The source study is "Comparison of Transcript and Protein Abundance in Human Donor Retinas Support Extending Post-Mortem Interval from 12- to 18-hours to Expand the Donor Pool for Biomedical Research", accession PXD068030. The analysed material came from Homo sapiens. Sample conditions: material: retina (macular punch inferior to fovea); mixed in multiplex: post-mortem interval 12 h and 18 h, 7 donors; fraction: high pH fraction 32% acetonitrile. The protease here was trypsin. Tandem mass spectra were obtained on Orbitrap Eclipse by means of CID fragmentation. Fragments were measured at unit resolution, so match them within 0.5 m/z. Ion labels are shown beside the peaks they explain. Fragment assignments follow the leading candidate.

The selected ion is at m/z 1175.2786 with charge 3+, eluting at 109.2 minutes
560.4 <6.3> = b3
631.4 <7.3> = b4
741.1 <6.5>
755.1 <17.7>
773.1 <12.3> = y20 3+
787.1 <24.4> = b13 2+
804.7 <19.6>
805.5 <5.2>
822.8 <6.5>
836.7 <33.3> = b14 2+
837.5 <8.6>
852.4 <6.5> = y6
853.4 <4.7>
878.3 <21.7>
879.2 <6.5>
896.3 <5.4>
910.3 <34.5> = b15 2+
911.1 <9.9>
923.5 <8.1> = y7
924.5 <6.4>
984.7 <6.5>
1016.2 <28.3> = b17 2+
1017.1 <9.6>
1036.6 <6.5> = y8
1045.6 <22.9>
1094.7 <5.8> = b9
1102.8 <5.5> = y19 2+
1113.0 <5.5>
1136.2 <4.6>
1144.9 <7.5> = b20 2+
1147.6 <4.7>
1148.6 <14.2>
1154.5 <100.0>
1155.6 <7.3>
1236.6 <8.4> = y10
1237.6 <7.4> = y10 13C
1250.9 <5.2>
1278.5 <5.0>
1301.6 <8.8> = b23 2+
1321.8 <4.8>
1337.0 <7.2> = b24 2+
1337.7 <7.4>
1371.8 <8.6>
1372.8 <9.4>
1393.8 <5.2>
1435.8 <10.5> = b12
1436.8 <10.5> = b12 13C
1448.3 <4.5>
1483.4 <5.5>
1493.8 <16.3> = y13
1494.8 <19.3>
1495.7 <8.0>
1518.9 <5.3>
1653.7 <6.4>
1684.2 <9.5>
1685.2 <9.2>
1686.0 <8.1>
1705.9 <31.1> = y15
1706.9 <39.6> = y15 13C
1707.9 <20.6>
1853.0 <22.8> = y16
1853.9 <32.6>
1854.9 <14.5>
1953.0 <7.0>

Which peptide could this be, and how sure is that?
(+304.21)-AALAGGTTM(+15.99)ILDHVFPDTGVSLLAAYEQWR
Probability correct: 0.99
Runners-up: nothing close

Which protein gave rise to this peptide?
Dihydropyrimidinase-related protein 4 (DPYSL4, O14531), residues 95 to 124.

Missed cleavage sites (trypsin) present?
Count: 0.

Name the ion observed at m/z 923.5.
The ion y7 accounts for m/z 923.5: the last 7 residues (AAYEQWR), charge 1+.